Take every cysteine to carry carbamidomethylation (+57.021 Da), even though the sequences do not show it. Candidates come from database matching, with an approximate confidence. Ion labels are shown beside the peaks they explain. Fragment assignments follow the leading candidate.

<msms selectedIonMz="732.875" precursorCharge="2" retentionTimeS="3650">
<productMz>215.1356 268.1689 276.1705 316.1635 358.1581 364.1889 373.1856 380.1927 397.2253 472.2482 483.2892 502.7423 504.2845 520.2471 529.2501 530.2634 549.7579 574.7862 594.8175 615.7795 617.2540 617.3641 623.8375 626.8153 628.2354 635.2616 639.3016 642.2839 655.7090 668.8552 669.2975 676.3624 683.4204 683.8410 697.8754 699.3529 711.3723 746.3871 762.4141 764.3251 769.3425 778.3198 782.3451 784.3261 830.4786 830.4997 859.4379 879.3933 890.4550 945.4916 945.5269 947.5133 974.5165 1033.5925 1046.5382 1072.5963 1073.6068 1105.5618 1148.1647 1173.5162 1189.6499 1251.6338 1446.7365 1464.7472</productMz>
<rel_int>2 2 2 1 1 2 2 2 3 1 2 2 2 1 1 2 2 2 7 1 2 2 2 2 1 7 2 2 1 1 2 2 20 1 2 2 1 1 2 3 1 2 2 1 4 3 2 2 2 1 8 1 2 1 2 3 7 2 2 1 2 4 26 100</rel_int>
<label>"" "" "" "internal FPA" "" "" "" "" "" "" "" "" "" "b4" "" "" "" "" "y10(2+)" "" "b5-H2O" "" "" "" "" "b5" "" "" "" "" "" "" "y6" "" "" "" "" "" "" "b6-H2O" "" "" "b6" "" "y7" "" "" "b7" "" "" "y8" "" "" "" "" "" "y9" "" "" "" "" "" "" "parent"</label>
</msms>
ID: EFDKDFPAVIQR, 99%
Molecular formula: C67H101N17O20; Explained intensity: 58%; Bonds covered: 6 of 11; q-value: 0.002; Neutral mass: 1463.735 Da; Termini: one end was not made by the enzyme; Order taken from the database: E1-F2, A8-R12

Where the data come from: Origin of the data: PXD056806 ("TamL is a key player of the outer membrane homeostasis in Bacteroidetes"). The sample originates from Flavobacterium johnsoniae. Experimental condition: medium: CYE medium. Digested with trypsin. The mass spectrometer used for acquisition was timsTOF Pro.